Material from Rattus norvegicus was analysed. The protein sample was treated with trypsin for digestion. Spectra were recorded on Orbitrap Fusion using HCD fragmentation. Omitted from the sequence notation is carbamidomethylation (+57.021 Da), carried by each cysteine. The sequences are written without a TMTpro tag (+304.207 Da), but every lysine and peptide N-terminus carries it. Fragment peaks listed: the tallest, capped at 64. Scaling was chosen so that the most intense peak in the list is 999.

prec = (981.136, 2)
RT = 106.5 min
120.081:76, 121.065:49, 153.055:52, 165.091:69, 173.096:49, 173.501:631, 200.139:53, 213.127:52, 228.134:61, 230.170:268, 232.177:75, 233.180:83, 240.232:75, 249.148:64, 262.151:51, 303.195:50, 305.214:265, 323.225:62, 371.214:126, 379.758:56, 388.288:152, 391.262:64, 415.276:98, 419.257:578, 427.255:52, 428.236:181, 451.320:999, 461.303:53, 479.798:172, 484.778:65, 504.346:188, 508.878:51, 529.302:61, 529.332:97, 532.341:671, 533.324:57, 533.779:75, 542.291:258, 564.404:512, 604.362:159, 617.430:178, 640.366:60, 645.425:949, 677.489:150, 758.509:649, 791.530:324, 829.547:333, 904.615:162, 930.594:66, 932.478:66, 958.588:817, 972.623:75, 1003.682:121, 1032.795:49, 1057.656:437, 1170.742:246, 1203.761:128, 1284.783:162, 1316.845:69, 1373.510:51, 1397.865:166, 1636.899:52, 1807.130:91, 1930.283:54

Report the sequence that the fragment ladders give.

For precursor m/z 981.136 and charge 2+: neutral mass 1960.257 Da.

Here is the y series, read from the C-terminus and starting from water plus a proton (19.018):
y1 451.320: +432.302 = K(+304.21)
y2 564.404: +113.084 = L/I
y3 677.489: +113.085 = L/I
y4 791.530: +114.041 = N
y5 904.615: +113.085 = L/I
y6 1003.682: +99.067 = V
y8 1203.761: +200.079 = tentatively A + E, order unknown
y9 1316.845: +113.084 = L/I
How far from the last y ion to MH+? 644.42 = a gap, left open

b ions read from the N-terminal end; the starting point is a proton (1.007):
b1 419.257: +418.250 = N with the terminal +304.21
b2 532.341: +113.084 = L/I
b3 645.425: +113.084 = L/I
b4 758.509: +113.084 = L/I
b5 829.547: +71.038 = A
b6 958.588: +129.041 = E
b7 1057.656: +99.068 = V
b8 1170.742: +113.086 = L/I
b9 1284.783: +114.041 = N
b10 1397.865: +113.082 = L/I
Between the last b ion and the whole peptide (MH+ - H2O): 545.39 = tentatively K(+304.21) + L/I, order unknown

Assigned peptide NLLLAEVINIIK, theoretical mass 1960.258 Da. Note that the steps do not separate L from I.

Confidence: near certain
Ions assigned: 200.139 int. IN-CO, 228.134 int. IN, 305.214 intact tag, 391.262 a_1, 419.257 b_1, 427.255 int. LLAE, 451.320 y_1, 504.346 a_2, 532.341 b_2, 564.404 y_2, 617.430 a_3, 645.425 b_3, 677.489 y_3, 758.509 b_4, 791.530 y_4, 829.547 b_5, 904.615 y_5, 930.594 a_6, 958.588 b_6, 972.623 prec-NH3++, 1003.682 y_6, 1057.656 b_7, 1170.742 b_8, 1203.761 y_8, 1284.783 b_9, 1316.845 y_9, 1397.865 b_10